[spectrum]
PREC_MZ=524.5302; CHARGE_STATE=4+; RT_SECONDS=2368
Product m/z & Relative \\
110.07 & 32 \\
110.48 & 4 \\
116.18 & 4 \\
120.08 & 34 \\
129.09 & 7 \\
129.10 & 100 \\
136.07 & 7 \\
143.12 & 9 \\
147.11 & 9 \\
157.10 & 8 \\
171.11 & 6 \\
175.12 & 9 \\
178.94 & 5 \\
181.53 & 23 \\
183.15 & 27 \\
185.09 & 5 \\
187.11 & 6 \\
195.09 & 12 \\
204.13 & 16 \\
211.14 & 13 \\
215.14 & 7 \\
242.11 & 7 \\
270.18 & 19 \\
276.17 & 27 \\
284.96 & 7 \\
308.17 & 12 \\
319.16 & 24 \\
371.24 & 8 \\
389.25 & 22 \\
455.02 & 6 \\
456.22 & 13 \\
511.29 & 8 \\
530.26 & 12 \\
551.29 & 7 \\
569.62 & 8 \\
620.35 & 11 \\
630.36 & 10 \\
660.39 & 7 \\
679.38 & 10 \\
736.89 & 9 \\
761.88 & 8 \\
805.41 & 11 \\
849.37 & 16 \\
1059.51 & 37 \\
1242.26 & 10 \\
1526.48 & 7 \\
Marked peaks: 129.10 = y1-H2O, 1059.51 = y9, 120.08 = imm. F, 110.07 = imm. H, 276.17 = b2, 183.15 = internal LP-CO, 319.16 = y3, 389.25 = b3, 270.18 = internal GVI, 204.13 = y2, 849.37 = y7, 211.14 = internal LP, 456.22 = y4, 195.09 = internal GH, 308.17 = internal IGH, 530.26 = y9^2, 630.36 = b6, 143.12 = internal IG-CO, 147.11 = y1, 371.24 = b3-H2O, 761.88 = y14^2, 157.10 = internal GV, 569.62 = y16^3, 511.29 = internal PSGVIG, 215.14 = internal IT, 136.07 = imm. Y, 242.11 = internal PSG, 187.11 = y2-NH3, 171.11 = internal IG, 185.09 = internal PS
Assignment: FKLPSGVIGHPITYEHN(+0.98)GK - 0.99
Chemical formula: C97H147N25O27 | Error: +0.9 ppm | Explained intensity: 79% | Source protein: Methanol dehydrogenase large subunit (MxaF1) (mxaF, D5MI78) | Location: 527-545

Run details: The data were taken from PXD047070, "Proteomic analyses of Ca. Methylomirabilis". Species of origin: Methylomirabilis (SeqCode). Proteomic profiling of a bioreactor enrichment culture of Candidatus Methylomirabilis performing methane-dependent complete denitrification. Per the protocol, three biological replicates were sampled at the enrichment stage (day 380) and at the purification stage (day 1330); only one run is deposited. Recorded for this sample: treatment: methane-dependent complete denitrification; method: LC-MS/MS data-dependent acquisition. Cleavage enzyme: trypsin. Ions fragmented via HCD.